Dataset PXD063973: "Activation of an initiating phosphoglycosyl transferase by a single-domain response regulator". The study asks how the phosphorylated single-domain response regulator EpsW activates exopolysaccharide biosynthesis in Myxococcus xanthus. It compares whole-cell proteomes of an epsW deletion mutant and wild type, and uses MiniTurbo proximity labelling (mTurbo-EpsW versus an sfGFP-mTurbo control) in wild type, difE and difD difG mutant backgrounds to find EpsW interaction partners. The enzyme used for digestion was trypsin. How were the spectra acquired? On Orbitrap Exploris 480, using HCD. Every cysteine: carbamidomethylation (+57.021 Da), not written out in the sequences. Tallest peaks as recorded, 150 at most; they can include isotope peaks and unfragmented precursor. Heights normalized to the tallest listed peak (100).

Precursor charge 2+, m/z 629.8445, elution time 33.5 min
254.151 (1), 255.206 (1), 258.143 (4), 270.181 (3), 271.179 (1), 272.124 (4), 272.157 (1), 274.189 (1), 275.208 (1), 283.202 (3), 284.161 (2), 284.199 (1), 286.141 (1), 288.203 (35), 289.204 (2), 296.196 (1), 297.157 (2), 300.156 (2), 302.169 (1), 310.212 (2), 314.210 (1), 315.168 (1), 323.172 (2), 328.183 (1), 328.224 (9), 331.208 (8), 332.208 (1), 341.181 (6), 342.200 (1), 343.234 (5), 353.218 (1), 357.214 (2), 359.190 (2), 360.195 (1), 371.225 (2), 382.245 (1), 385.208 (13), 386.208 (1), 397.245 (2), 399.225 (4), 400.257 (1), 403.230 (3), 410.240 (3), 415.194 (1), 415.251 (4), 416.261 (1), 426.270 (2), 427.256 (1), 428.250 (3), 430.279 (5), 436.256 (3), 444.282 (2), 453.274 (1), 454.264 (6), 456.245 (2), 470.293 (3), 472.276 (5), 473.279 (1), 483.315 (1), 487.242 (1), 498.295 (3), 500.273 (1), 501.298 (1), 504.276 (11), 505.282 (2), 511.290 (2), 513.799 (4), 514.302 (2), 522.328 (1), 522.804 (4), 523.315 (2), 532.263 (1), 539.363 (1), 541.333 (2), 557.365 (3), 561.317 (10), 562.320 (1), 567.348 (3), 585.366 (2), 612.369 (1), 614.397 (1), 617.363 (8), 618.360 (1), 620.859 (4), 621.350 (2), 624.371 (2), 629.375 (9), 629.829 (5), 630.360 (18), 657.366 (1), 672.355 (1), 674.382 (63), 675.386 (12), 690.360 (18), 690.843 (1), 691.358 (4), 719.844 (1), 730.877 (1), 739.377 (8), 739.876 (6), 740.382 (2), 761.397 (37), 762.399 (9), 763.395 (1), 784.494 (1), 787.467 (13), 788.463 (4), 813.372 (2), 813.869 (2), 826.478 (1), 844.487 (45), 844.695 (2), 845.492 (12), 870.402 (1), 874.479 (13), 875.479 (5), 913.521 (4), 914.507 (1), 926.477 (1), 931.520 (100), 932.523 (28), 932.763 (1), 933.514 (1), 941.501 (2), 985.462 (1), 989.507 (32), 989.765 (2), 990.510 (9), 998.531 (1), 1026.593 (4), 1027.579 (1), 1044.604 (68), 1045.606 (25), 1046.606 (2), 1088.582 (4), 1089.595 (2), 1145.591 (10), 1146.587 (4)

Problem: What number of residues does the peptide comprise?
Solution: The peptide has 12 residues.

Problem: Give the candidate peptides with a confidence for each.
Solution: LGVDLAEMVGVR (prob. 99%)

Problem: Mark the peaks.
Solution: b3 = 270.18 | internal GVD = 272.12 | y2 = 274.19 | internal DLA = 300.16 | y3 = 331.21 | a4 = 357.21 | b4 = 385.21 | b4 13C = 386.21 | internal VDLA = 399.23 | y4 = 430.28 | b5 = 498.30 | y5 = 561.32 | y5 13C = 562.32 | y6-H2O = 672.36 | y6 = 690.36 | y6 13C = 691.36 | y7 = 761.40 | y7 13C = 762.40 | y8 = 874.48 | y8 13C = 875.48 | y9 = 989.51 | y9 13C = 990.51 | y10 = 1088.58 | y10 13C = 1089.60 | y11 = 1145.59 | y11 13C = 1146.59
Apparently also in the isolation window: TLLSGLGITDLR, charge 2, m/z 629.87; its peaks: y2 = 288.20 | b3 = 328.22 | y3 = 403.23 | b5 = 472.28 | y4 = 504.28 | y5 = 617.36 | y6 = 674.38 | y7 = 787.47 | y8 = 844.49 | y9 = 931.52 | y10 = 1044.60